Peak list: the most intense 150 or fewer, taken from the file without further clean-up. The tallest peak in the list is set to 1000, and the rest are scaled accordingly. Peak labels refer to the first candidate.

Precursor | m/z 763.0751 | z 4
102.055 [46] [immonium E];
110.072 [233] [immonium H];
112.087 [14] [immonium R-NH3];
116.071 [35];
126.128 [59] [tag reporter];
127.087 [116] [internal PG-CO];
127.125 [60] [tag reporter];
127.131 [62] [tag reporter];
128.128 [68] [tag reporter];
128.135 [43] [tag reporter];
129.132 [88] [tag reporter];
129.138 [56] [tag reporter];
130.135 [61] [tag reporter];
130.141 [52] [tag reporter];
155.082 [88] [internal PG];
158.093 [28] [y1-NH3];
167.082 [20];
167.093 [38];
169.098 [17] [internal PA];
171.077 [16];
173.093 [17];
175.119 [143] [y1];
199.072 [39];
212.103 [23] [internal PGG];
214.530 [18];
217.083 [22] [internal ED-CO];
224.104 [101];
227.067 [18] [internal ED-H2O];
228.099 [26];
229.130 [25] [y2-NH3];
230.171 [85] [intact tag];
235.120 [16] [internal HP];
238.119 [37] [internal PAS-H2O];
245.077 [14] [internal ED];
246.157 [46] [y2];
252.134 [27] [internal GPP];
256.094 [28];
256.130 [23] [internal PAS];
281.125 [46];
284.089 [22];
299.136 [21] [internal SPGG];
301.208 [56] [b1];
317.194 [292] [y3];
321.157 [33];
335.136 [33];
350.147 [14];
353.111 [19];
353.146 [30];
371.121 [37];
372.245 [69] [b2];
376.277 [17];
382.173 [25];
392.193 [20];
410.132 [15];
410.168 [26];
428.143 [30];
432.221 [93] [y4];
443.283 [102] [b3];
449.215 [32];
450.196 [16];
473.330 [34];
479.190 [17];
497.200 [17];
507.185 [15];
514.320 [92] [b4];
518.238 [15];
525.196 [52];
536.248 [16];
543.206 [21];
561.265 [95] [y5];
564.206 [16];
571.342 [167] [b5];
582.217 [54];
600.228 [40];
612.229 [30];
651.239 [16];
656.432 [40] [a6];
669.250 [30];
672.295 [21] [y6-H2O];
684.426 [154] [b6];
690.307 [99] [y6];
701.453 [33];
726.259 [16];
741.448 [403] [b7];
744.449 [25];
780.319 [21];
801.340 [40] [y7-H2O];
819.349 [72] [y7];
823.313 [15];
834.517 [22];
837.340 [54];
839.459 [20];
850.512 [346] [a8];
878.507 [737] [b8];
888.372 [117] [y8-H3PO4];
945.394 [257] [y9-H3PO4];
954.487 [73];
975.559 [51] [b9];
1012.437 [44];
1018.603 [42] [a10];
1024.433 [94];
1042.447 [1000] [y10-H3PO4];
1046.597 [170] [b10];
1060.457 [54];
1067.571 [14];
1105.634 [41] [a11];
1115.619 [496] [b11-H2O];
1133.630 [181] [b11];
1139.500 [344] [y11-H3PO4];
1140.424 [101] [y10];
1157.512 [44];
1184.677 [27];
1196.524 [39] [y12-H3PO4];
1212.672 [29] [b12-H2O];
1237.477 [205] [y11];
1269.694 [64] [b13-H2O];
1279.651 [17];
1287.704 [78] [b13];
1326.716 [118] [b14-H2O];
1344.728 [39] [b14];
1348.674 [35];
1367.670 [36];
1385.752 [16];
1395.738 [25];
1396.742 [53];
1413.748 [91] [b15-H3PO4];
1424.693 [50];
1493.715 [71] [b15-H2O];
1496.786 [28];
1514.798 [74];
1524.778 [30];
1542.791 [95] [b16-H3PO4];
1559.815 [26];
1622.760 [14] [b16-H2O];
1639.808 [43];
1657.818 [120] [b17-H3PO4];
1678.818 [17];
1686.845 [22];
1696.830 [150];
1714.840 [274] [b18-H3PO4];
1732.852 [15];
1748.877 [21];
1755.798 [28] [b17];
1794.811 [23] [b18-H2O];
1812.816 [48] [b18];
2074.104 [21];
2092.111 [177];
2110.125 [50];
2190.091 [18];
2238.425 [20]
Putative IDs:
  (tmt)-AAAAGLGHPASPGGS(ph)EDGPPGS(ph)EEEDAAR, probability 80%
  (tmt)-AAAAGLGHPAS(ph)PGGSEDGPPGS(ph)EEEDAAR, probability 20%
Positional isomers that this scan does not fully resolve.
Taxon: Homo sapiens; Measured neutral mass: 3048.271 Da

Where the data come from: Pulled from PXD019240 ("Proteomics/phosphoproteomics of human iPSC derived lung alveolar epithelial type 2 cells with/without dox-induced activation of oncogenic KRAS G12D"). Taxonomy: Homo sapiens. Sample details: strain: iPSC line with NKX2-1 GFP and SFTPC tdTomato reporters; material: iPSC-derived alveolar epithelial type 2 cells; genotype: doxycycline-inducible KRAS G12D in AAVS1; extract: phosphopeptide enrichment; tmt mix: doxycycline vs vehicle. Cleavage enzyme: trypsin. The peptides were measured on Q Exactive HF-X. Note that fragments of known charge are reported as if singly charged.